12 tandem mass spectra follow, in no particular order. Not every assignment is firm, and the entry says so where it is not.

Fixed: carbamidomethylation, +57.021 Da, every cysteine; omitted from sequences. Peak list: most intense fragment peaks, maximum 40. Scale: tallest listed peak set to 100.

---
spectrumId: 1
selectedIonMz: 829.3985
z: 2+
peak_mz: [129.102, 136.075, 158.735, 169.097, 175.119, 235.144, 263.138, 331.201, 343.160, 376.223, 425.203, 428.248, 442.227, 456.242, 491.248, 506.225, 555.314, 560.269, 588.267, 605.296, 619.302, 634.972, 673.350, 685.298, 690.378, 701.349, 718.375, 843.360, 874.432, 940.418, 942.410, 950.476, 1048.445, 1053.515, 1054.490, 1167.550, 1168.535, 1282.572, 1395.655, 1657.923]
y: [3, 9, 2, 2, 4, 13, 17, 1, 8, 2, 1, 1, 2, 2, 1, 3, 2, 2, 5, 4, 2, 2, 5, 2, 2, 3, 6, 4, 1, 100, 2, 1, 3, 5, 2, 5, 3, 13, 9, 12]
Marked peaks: 175.119 y(1) +R, 685.298 y(5), 843.360 y(7) +SA, 940.418 y(8) +P, 1167.550 y(10) +NL, 1282.572 y(11) +D, 1395.655 y(12) +L, 263.138 b(2) +VY, 376.223 b(3) +L, 491.248 b(4) +D, 605.296 b(5) +N, 718.375 b(6) +L, 588.267 b(5)-NH3, 701.349 b(6)-NH3, 235.144 a(2), 690.378 a(6), 343.160 LDN internal, 456.242 LDNL internal, 506.225 YLDN internal, 136.075 immonium Y
Putative peptide: VYLDNLPSASMYER
ID confidence: 99%
Elemental formula: C73H112N18O24S
Calculated monoisotopic mass: 1656.7818 Da
Precursor mass error: +0.4 ppm
Share of listed intensity explained: 80%
Cleavages seen: 8 of 13
Observed mass: 1656.782 Da
Order not fixed by the main ion series: V1-Y2, S8-A9, S10-E13

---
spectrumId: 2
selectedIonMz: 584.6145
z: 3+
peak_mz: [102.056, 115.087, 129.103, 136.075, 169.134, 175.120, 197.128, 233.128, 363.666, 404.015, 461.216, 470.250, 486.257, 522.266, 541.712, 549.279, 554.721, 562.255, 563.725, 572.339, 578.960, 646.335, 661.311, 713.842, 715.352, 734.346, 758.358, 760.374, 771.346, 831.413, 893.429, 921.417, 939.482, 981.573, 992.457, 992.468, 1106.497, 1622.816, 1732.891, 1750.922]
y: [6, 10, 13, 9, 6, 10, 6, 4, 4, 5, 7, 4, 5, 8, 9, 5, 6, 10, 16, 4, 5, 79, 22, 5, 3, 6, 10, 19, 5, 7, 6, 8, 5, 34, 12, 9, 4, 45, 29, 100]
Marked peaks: 175.120 y(1) +R, 661.311 y(5), 760.374 y(6) +V, 831.413 y(7) +A, 921.417 b(8), 461.216 b(8)++, 992.457 b(9) +A, 646.335 b(6)-H2O, 893.429 a(8)
Putative peptide: LHTQPSCPAVCQPTR
ID confidence: 90%
Elemental formula: C72H118N24O23S2
Calculated monoisotopic mass: 1750.8243 Da
Precursor mass error: -1.5 ppm
Share of listed intensity explained: 30%
Cleavages seen: 4 of 14
Observed mass: 1750.822 Da
Order not fixed by the main ion series: L1-P8, C11-T14

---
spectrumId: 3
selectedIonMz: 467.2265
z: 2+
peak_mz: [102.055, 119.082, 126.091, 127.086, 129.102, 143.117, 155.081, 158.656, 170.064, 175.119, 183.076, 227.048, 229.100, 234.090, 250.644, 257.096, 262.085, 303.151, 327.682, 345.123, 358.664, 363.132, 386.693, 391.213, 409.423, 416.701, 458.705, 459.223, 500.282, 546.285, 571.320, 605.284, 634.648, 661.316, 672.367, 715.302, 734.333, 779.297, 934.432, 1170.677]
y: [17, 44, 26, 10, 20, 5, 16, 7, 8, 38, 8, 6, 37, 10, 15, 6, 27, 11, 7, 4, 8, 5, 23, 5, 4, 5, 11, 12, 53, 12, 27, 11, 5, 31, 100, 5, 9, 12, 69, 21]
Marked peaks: 175.119 y(1) +R, 500.282 y(4) +PLD, 250.644 y(4)++, 571.320 y(5) +A, 672.367 y(6) +T, 416.701 y(7)++ +C, 262.085 b(2) +TC, 363.132 b(3) +T, 327.682 y(6)-H2O++, 345.123 b(3)-H2O, 234.090 a(2)
Putative peptide: TCTAPLDR
ID confidence: 99%
Elemental formula: C37H64N12O14S
Calculated monoisotopic mass: 932.4386 Da
Precursor mass error: -0.1 ppm
Share of listed intensity explained: 39%
Cleavages seen: 5 of 7
Observed mass: 932.438 Da
Order not fixed by the main ion series: P5-D7

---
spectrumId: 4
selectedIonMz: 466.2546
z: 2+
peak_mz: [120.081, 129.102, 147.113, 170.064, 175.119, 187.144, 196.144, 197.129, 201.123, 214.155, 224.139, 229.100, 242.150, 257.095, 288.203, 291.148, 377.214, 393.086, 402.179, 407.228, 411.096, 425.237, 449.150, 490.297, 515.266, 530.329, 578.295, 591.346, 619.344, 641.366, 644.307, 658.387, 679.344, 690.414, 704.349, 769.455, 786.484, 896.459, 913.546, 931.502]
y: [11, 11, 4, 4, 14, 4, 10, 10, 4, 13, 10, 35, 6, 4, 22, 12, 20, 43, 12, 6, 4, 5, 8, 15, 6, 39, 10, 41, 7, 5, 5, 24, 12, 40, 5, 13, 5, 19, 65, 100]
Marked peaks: 175.119 y(1) +R, 288.203 y(2) +L, 530.329 y(4) +LE, 242.150 b(2) +QL, 402.179 b(3) +C, 515.266 b(4) +L, 644.307 b(5) +E, 224.139 b(2)-H2O, 214.155 a(2), 931.502 prec
Putative peptide: QLCLELR
ID confidence: 98%
Elemental formula: C39H70N12O12S
Calculated monoisotopic mass: 930.4957 Da
Precursor mass error: -1.1 ppm
Share of listed intensity explained: 33%
Cleavages seen: 5 of 6
Observed mass: 930.495 Da
Order not fixed by the main ion series: Q1-L2

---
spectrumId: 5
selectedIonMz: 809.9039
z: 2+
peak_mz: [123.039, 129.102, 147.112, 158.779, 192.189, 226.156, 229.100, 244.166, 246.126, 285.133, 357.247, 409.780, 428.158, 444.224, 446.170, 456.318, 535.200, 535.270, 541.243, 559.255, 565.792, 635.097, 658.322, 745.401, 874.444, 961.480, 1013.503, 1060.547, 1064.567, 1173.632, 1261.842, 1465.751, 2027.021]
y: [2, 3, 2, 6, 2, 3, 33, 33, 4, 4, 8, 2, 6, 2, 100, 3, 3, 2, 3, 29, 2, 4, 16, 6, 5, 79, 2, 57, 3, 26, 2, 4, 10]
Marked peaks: 147.112 y(1) +K, 874.444 y(7), 961.480 y(8) +S, 1060.547 y(9) +V, 559.255 b(5), 658.322 b(6) +V, 129.102 y(1)-H2O, 285.133 HF internal
Putative peptide: RPM(ox)SAVSVENHFTK
ID confidence: 90%
Elemental formula: C69H111N21O22S
Calculated monoisotopic mass: 1617.7933 Da
Precursor mass error: -0.0 ppm
Share of listed intensity explained: 42%
Cleavages seen: 4 of 13
Observed mass: 1617.793 Da
Order not fixed by the main ion series: R1-A5, V8-T13

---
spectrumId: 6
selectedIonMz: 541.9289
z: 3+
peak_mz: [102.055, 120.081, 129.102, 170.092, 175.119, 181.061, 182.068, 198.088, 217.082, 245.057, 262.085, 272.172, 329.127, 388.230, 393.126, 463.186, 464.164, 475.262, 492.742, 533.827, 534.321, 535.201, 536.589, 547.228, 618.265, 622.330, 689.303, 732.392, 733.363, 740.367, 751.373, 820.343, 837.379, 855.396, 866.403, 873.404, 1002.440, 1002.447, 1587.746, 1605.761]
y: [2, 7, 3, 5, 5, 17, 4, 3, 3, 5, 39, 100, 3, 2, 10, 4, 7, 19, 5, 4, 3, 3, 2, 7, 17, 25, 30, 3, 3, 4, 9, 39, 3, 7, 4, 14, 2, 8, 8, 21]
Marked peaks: 175.119 y(1) +R, 388.230 y(3) +NV, 475.262 y(4) +S, 622.330 y(5) +F, 751.373 y(6) +E, 866.403 y(7) +D, 873.404 b(8), 1002.447 b(9) +E, 733.363 y(6)-H2O, 740.367 b(7)-H2O, 855.396 b(8)-H2O, 102.055 a(1), 120.081 immonium F
Putative peptide: EKRGGETDEFSNVR
ID confidence: 90%
Elemental formula: C66H106N22O26
Calculated monoisotopic mass: 1622.7649 Da
Precursor mass error: +0.0 ppm
Share of listed intensity explained: 24%
Cleavages seen: 6 of 13
Observed mass: 1622.765 Da
Order not fixed by the main ion series: E1-T7, N12-V13

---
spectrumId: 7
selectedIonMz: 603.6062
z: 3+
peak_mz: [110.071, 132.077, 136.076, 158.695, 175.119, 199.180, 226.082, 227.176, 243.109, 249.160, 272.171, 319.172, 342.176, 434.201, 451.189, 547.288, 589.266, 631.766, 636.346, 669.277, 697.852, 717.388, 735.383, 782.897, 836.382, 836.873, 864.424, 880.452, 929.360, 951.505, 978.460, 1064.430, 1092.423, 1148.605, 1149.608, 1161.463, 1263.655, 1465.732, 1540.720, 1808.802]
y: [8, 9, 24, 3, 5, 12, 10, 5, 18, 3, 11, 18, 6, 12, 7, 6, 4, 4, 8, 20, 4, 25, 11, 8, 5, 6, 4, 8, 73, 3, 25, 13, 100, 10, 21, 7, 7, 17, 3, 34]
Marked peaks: 175.119 y(1) +R, 319.172 y(3) +SG, 434.201 y(4) +D, 547.288 y(5) +L, 717.388 y(7) +IG, 880.452 y(8) +Y, 1540.720 y(13), 836.382 y(14)++ +M, 669.277 b(5), 929.360 b(7) +ME, 1092.423 b(8) +Y, 631.766 b(10)++ +IG, 1064.430 a(8), 1808.802 prec, 110.071 immonium H, 136.076 immonium Y
Putative peptide: HMREDMEYIGLDSGR
ID confidence: 99%
Elemental formula: C74H117N23O26S2
Calculated monoisotopic mass: 1807.7982 Da
Precursor mass error: -0.8 ppm
Share of listed intensity explained: 62%
Cleavages seen: 9 of 14
Observed mass: 1807.797 Da
Order not fixed by the main ion series: R3-D5, M6-E7, I9-G10, S13-G14

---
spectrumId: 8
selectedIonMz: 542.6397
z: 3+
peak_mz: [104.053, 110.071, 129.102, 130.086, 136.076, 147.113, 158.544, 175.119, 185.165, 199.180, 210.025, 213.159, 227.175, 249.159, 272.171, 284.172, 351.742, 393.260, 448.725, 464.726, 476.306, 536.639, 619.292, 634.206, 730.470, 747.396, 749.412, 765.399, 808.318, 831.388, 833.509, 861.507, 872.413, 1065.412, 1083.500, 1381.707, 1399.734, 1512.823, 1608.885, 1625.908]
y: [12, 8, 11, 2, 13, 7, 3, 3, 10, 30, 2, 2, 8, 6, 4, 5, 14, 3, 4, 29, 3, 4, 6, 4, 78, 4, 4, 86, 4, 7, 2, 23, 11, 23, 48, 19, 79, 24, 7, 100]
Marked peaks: 147.113 y(1) +K, 284.172 y(2) +H, 765.399 y(6), 448.725 y(7)++ +M, 1399.734 y(11), 1512.823 y(12) +I, 227.175 b(2) +LI, 730.470 b(6), 861.507 b(7) +M, 129.102 y(1)-H2O, 130.086 y(1)-NH3, 199.180 a(2), 536.639 prec-H2O+++, 1625.908 prec, 619.292 PQQQH internal, 104.053 immonium M, 110.071 immonium H
Putative peptide: LILRPHMPQQQHK
ID confidence: 99%
Elemental formula: C72H120N24O17S
Calculated monoisotopic mass: 1624.8984 Da
Precursor mass error: -0.7 ppm
Share of listed intensity explained: 69%
Cleavages seen: 6 of 12
Observed mass: 1624.897 Da
Order not fixed by the main ion series: L3-H6, P8-Q11

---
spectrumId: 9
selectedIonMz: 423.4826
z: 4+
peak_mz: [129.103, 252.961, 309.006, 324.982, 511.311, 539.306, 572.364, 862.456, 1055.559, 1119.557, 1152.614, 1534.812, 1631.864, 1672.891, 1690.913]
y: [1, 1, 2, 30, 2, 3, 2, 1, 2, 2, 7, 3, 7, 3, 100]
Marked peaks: 572.364 y(4), 1055.559 y(8), 1152.614 y(9) +P, 1534.812 y(12) +PRE, 539.306 b(4), 862.456 b(7) +PPE, 1119.557 b(9) +QE, 511.311 a(4), 1690.913 prec
Putative peptide: RPREPPEQELQRR
ID confidence: 90%
Elemental formula: C70H119N27O22
Calculated monoisotopic mass: 1689.9023 Da
Precursor mass error: -0.6 ppm
Share of listed intensity explained: 73%
Cleavages seen: 5 of 12
Observed mass: 1689.901 Da
Order not fixed by the main ion series: P2-E4, P6-E7, Q8-E9, L10-R13

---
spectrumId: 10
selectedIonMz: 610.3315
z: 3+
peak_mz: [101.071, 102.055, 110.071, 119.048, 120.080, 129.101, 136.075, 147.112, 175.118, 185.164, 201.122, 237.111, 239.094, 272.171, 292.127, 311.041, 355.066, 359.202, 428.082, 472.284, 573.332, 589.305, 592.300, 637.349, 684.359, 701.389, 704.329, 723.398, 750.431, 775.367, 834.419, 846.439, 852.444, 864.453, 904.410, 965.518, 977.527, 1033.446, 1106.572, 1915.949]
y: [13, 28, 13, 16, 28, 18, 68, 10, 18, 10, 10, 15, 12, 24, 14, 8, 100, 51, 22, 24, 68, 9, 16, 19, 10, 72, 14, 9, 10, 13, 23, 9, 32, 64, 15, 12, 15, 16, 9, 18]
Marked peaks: 175.118 y(1) +R, 272.171 y(2) +P, 359.202 y(3) +S, 472.284 y(4) +L, 573.332 y(5) +T, 701.389 y(6) +Q, 864.453 y(7) +Y, 977.527 y(8) +I, 1106.572 y(9) +E, 723.398 b(7), 852.444 b(8) +E, 965.518 b(9) +I, 684.359 y(6)-NH3, 846.439 y(7)-H2O, 592.300 b(6)-H2O, 834.419 b(8)-H2O, 101.071 a(1), 201.122 LS internal, 292.127 YQ internal, 637.349 PPLSLE internal, 102.055 immonium E, 136.075 immonium Y
Putative peptide: QSPPLSLEIYQTLSPR
ID confidence: 99%
Elemental formula: C82H133N21O26
Calculated monoisotopic mass: 1827.9731 Da
Precursor mass error: -0.2 ppm
Share of listed intensity explained: 64%
Cleavages seen: 9 of 15
Observed mass: 1827.973 Da
Order not fixed by the main ion series: Q1-L7

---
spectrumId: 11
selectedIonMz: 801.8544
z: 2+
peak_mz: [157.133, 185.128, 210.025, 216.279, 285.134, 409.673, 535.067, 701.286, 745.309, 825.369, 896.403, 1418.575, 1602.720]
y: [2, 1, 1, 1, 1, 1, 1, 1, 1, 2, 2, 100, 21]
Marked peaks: 1418.575 y(11), 745.309 y(12)++ +A, 185.128 b(2) +IA, 701.286 y(11)-NH3++, 157.133 a(2)
Putative peptide: IASDCFRFQDWAS
ID confidence: 60%
Close rivals: anything else (40%)
Observed mass: 1601.694 Da

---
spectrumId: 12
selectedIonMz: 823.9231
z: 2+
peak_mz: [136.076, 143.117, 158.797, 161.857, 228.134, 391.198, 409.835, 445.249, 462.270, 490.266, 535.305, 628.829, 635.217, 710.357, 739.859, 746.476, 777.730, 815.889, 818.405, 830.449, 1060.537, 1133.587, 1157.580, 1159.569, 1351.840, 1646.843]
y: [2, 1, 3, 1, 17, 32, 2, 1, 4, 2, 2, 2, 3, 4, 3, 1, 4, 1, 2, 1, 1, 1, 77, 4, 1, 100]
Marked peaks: 818.405 y(6), 1060.537 y(8) +LE, 1157.580 y(9) +P, 628.829 y(10)++ +V, 710.357 y(11)++ +Y, 228.134 b(2) +LN, 391.198 b(3) +Y, 490.266 b(4) +V, 462.270 a(4), 1646.843 prec, 136.076 immonium Y
Putative peptide: LNYVPLEKQEEER
ID confidence: 90%
Elemental formula: C72H115N19O25
Calculated monoisotopic mass: 1645.8312 Da
Precursor mass error: +0.3 ppm
Share of listed intensity explained: 89%
Cleavages seen: 5 of 12
Observed mass: 1645.832 Da
Order not fixed by the main ion series: L1-N2, L6-E7, K8-R13

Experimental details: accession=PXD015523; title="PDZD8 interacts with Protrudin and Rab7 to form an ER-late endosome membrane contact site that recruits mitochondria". Organism(s): Homo sapiens. The peptides result from digestion with trypsin. Instrument used: Q Exactive Plus. Fragments with a clear isotope pattern were recalculated as singly charged ions.